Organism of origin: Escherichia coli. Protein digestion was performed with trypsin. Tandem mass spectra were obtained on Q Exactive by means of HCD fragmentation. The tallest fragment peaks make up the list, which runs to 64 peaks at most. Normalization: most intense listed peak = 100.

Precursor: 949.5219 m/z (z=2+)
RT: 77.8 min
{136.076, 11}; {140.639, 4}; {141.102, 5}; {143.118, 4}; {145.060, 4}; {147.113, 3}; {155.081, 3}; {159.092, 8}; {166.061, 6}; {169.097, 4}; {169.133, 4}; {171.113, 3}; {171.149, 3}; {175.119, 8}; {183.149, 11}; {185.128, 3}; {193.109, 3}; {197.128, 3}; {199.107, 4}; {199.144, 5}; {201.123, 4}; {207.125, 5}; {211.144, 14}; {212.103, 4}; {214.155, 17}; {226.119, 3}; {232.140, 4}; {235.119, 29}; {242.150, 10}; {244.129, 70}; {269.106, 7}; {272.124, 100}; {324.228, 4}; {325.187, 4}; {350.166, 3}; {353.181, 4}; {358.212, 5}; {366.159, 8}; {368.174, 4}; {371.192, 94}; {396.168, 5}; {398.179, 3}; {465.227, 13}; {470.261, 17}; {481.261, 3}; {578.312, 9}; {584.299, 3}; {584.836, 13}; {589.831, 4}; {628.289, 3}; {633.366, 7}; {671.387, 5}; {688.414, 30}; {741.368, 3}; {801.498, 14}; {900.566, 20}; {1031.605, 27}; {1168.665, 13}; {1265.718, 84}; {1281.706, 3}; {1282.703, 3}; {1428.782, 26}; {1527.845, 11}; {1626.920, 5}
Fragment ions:
- 175.119: y1 +R
- 232.140: y2 +G
- 688.414: y6
- 801.498: y7 +I
- 900.566: y8 +V
- 1031.605: y9 +M
- 1168.665: y10 +H
- 584.836: y10++
- 1265.718: y11 +P
- 633.366: y11++
- 1428.782: y12 +Y
- 1527.845: y13 +V
- 1626.920: y14 +V
- 272.124: b2 +[+57.0215]-DV
- 371.192: b3 +V
- 470.261: b4 +V
- 671.387: y6-NH3
- 353.181: b3-H2O
- 145.060: a1
- 244.129: a2
- 171.149: int VV-CO
- 183.149: int IP-CO
- 199.144: int VV
- 207.125: int PH-CO
- 211.144: int IP
- 235.119: int PH
- 269.106: int HM
- 324.228: int IPL
- 358.212: int PLF
- 366.159: int PHM
- 368.174: int HMV
- 398.179: int YPH
- 465.227: int PHMV
- 481.261: int HMVI
- 578.312: int PHMVI
- 136.076: Imm-Y
Proposed peptides:
1) [+57.0215]-DVVVYPHMVIPLFVGR: moderate
2) D[+57.0215]VVVYPHMVIPLFVGR: very weak
The fragments leave the site open.